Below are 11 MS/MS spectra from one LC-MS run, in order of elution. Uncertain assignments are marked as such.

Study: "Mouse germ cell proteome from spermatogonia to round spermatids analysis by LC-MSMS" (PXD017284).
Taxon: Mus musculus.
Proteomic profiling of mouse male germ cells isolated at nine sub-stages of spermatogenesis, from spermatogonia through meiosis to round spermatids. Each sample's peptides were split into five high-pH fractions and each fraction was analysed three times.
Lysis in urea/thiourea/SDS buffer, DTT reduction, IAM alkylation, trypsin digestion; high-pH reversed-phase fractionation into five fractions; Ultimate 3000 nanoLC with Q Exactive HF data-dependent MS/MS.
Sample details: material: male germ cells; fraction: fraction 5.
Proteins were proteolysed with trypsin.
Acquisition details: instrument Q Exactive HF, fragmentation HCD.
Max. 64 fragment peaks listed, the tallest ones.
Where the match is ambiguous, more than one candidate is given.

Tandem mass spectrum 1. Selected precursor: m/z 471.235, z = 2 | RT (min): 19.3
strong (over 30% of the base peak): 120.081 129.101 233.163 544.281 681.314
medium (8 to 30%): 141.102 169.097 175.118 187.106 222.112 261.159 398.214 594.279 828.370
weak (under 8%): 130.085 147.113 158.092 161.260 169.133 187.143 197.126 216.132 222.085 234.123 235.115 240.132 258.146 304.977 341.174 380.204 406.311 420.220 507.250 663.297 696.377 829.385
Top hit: IFSSSSASR, probability 0.99
Peak assignments:
- 120.081: imm F
- 158.092: y1-NH3
- 175.118: y1
- 233.163: a2
- 261.159: b2
- 420.220: y4
- 507.250: y5
- 594.279: y6
- 663.297: y7-H2O
- 681.314: y7

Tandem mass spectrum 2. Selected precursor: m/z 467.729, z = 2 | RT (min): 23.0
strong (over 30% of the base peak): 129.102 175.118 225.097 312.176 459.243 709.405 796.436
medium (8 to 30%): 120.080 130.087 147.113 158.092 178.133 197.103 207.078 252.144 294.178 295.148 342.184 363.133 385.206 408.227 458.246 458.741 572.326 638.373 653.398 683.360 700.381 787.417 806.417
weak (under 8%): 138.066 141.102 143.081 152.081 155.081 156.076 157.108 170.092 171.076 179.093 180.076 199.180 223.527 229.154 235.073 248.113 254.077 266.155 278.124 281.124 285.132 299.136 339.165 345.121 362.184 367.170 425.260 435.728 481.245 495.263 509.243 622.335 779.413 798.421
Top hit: M(+15.99)SQLFHR, probability 0.99
Peak assignments:
- 120.080: imm F
- 157.108: y1-H2O
- 158.092: y1-NH3
- 171.076: b2-CH4SO
- 175.118: y1
- 207.078: a2
- 235.073: b2
- 285.132: internal FH
- 295.148: y2-NH3
- 299.136: b3-CH4SO
- 312.176: y2
- 342.184: y5-NH3^2
- 345.121: b3-H2O
- 363.133: b3
- 385.206: y6-H2O^2
- 435.728: prec-CH4SO^2
- 459.243: y3
- 572.326: y4
- 683.360: y5-NH3
- 700.381: y5
- 787.417: y6

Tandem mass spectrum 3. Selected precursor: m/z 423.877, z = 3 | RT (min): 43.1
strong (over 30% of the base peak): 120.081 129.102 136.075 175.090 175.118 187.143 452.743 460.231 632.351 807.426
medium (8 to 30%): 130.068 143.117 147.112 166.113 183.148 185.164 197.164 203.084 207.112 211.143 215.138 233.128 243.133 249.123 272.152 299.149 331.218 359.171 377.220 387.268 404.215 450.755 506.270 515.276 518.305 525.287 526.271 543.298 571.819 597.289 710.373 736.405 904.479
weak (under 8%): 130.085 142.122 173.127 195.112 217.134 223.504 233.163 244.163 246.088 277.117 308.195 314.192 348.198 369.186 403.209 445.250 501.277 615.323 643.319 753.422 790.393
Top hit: MAYPPLHGPMR, probability 0.99
Peak assignments:
- 136.075: imm Y
- 175.090: a2
- 175.118: y1
- 203.084: b2
- 299.149: y5^2
- 308.195: internal PPL
- 348.198: internal PLH
- 403.209: y3
- 404.215: y7^2
- 445.250: internal PPLH
- 452.743: y8^2
- 460.231: y4
- 597.289: y5
- 710.373: y6
- 790.393: y7-NH3
- 807.426: y7
- 904.479: y8

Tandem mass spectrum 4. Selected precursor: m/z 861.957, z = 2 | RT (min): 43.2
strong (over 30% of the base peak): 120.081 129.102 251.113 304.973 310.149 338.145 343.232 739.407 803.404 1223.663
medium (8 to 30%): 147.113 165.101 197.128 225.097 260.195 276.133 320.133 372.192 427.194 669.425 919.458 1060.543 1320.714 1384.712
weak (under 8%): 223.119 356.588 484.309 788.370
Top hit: (-17.03)-QIFQPSNQQPTKPVK, probability 0.90
Peak assignments:
- 120.081: imm F
- 129.102: y1-H2O
- 147.113: y1
- 197.128: a2
- 343.232: y3
- 372.192: b3
- 427.194: internal QPSN
- 669.425: y6
- 1223.663: y11

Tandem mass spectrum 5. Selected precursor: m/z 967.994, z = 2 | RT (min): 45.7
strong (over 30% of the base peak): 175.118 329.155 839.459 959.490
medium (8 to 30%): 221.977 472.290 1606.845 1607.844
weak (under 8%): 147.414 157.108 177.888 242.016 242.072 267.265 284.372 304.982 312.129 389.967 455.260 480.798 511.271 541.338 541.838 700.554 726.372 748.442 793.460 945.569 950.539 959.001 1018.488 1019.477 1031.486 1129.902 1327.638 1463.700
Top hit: RGDQVALANWQSHPSLR, probability 0.60
Peak assignments:
- 157.108: y1-H2O
- 175.118: y1
- 312.129: b3-NH3
- 329.155: b3
- 455.260: y4-NH3
- 472.290: y4
- 959.001: prec-H2O^2
- 959.490: prec-NH3^2
- 1463.700: b13
- 1606.845: y14
- 1607.844: y14 iso1

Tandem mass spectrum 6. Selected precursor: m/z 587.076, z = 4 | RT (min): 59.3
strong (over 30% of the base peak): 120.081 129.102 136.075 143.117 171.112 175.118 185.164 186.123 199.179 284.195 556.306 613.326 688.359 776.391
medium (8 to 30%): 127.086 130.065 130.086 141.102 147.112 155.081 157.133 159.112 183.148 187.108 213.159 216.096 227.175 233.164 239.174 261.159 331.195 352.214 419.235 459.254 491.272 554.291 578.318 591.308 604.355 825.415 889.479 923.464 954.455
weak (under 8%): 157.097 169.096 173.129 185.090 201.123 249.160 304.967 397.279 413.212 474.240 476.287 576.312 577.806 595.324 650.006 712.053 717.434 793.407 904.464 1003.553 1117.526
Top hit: VIGKPAHLIVSLYEHPSISER, probability 0.90
Peak assignments:
- 136.075: imm Y
- 175.118: y1
- 185.164: a2
- 213.159: b2
- 352.214: b7^2
- 413.212: y7^2
- 419.235: internal PAHL
- 591.308: y5
- 650.006: y17^3
- 688.359: y6
- 825.415: y7
- 954.455: y8
- 1117.526: y9

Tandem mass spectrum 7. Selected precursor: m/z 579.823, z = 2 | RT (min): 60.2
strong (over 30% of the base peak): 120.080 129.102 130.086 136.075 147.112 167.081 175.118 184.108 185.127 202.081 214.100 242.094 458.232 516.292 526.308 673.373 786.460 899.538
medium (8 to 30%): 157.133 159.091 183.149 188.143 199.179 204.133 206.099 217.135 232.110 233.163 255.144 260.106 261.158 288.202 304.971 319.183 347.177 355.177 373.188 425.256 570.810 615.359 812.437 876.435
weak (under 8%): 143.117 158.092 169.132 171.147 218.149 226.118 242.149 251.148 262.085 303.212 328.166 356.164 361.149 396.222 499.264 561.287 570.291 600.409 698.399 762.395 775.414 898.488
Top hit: QMLLFTHIR, probability 0.99
Peak assignments:
- 120.080: imm F
- 158.092: y1-NH3
- 175.118: y1
- 232.110: a2
- 233.163: internal LF-CO
- 242.094: b2-H2O
- 251.148: internal HI
- 255.144: y4-NH3^2
- 260.106: b2
- 261.158: internal LF
- 288.202: y2
- 355.177: b3-H2O
- 356.164: b3-NH3
- 373.188: b3
- 425.256: y3
- 499.264: internal LFTH
- 526.308: y4
- 570.810: prec-H2O^2
- 673.373: y5
- 786.460: y6
- 899.538: y7

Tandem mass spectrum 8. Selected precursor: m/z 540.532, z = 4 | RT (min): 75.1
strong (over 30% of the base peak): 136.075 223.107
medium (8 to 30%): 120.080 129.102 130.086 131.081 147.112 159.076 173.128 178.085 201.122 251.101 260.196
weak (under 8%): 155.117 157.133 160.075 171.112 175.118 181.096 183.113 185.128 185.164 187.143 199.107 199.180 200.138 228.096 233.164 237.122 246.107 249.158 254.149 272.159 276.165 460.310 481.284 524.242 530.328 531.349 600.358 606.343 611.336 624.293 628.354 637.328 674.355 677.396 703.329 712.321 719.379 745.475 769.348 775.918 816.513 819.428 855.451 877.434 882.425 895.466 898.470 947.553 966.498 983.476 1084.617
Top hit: SYLSASLSEHHMATLASIIK, probability 0.99
Peak assignments:
- 129.102: y1-H2O
- 130.086: y1-NH3
- 131.081: internal SA-CO
- 136.075: imm Y
- 147.112: y1
- 157.133: internal LA-CO
- 159.076: internal SA
- 173.128: internal LS-CO
- 183.113: internal LS-H2O
- 185.128: internal LA
- 187.143: y3^2
- 201.122: internal LS
- 223.107: a2
- 228.096: internal SAS-H2O
- 246.107: internal SAS
- 251.101: b2
- 254.149: internal LSA-H2O
- 260.196: y2
- 272.159: internal LSA
- 460.310: y4
- 531.349: y5
- 611.336: y11^2
- 719.379: y13^2
- 745.475: y7
- 775.918: y14^2
- 816.513: y8
- 819.428: y15^2
- 898.470: y17^2
- 947.553: y9
- 1084.617: y10

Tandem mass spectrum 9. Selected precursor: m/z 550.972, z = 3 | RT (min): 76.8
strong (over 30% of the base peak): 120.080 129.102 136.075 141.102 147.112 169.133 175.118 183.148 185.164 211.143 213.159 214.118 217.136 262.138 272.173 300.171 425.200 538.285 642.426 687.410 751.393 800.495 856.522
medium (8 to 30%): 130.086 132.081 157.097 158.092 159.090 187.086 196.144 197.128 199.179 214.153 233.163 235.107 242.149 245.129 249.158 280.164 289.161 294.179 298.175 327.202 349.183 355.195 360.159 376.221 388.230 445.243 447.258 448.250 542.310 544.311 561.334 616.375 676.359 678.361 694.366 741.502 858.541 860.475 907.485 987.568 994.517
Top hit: LVYAPLSGVGGVLYDK, probability 0.99
Peak assignments:
- 129.102: y1-H2O
- 130.086: y1-NH3
- 136.075: imm Y
- 147.112: y1
- 185.164: a2
- 213.159: b2
- 214.118: internal GVG
- 262.138: y2
- 280.164: internal PLS-H2O
- 298.175: internal PLS
- 327.202: internal GGVL
- 355.195: internal PLSG
- 376.221: b3
- 425.200: y3
- 445.243: y9-H2O^2
- 447.258: b4
- 538.285: y4
- 544.311: b5
- 676.359: y6-H2O
- 751.393: y7
- 907.485: y9
- 994.517: y10

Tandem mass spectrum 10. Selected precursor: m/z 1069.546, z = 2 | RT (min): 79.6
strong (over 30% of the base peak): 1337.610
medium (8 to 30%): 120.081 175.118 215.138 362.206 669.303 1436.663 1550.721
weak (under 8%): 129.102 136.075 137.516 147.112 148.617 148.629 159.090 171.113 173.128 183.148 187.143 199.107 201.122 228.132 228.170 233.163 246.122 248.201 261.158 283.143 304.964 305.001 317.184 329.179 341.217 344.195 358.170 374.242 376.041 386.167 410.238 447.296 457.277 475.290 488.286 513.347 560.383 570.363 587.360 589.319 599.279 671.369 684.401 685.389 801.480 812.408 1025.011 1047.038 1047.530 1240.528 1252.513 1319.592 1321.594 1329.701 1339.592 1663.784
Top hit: TLFILNVPPYC(+57.02)TQESLSR, probability 0.90
Peak assignments:
- 120.081: imm F
- 136.075: imm Y
- 173.128: internal SL-CO
- 175.118: y1
- 187.143: a2
- 201.122: internal SL
- 215.138: b2
- 228.132: internal LN
- 233.163: internal LF-CO
- 261.158: internal LF
- 341.217: internal ILN
- 344.195: b3-H2O
- 362.206: b3
- 374.242: internal LFI
- 447.296: a4
- 457.277: b4-H2O
- 475.290: b4
- 488.286: internal FILN
- 570.363: b5-H2O
- 669.303: y11^2
- 684.401: b6-H2O
- 685.389: b6-NH3
- 801.480: b7
- 1319.592: y11-H2O
- 1337.610: y11
- 1550.721: y13

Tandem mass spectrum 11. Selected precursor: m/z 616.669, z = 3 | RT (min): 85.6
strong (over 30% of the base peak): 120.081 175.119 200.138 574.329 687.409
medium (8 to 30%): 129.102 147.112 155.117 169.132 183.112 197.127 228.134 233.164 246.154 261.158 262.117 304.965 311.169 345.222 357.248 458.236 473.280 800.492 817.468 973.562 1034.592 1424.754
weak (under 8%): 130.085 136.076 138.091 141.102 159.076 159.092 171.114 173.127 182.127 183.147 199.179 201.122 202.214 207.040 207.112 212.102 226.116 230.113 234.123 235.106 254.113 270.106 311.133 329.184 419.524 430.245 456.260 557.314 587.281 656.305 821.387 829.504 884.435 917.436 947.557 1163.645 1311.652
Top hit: NLPVNFESFLLTQVAR, probability 0.99
Peak assignments:
- 120.081: imm F
- 169.132: internal PV-CO
- 171.114: internal VA
- 175.119: y1
- 197.127: internal PV
- 200.138: a2
- 207.112: internal SF-CO
- 212.102: internal TQ-H2O
- 228.134: b2
- 230.113: internal TQ
- 233.164: internal FL-CO
- 234.123: internal NF-CO
- 235.106: internal SF
- 246.154: y2
- 261.158: internal FL
- 262.117: internal NF
- 311.169: internal PVN
- 345.222: y3
- 456.260: y4-NH3
- 458.236: internal PVNF
- 473.280: y4
- 574.329: y5
- 587.281: internal PVNFE
- 687.409: y6
- 800.492: y7
- 947.557: y8
- 1034.592: y9
- 1163.645: y10
- 1424.754: y12